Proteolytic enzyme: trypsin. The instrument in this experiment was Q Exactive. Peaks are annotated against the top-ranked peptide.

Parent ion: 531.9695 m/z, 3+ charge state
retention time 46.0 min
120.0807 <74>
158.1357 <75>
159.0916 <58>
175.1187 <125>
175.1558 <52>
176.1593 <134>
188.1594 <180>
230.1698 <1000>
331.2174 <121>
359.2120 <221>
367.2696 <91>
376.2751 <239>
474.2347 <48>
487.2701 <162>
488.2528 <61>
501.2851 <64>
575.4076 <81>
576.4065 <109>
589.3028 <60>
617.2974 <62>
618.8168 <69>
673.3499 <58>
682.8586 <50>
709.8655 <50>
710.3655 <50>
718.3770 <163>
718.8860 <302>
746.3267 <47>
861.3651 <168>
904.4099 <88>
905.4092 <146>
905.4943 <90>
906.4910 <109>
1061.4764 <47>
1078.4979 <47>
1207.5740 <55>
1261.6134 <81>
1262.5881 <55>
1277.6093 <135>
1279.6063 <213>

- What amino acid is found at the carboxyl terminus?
  Lysine [K].

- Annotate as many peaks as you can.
  376.28 (y1 +K(tmt)); 367.27 (y2(2+) +K(tmt)); 359.21 (b1 +(tmt)-E); 488.25 (b2 +E); 617.30 (b3 +E); 861.37 (b5 +ED); 331.22 (a1); 589.30 (a3); 230.17 (whole tag)

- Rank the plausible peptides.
  (tmt)-EEEEDK(tmt)K(tmt) (almost certain)

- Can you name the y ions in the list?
  y1 and y2.

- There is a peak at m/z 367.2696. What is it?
  The signal at m/z 367.2696 corresponds to y2(2+), namely the last 2 residues (KK), charge 2+.

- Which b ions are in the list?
  b1, b2, b3 and b5.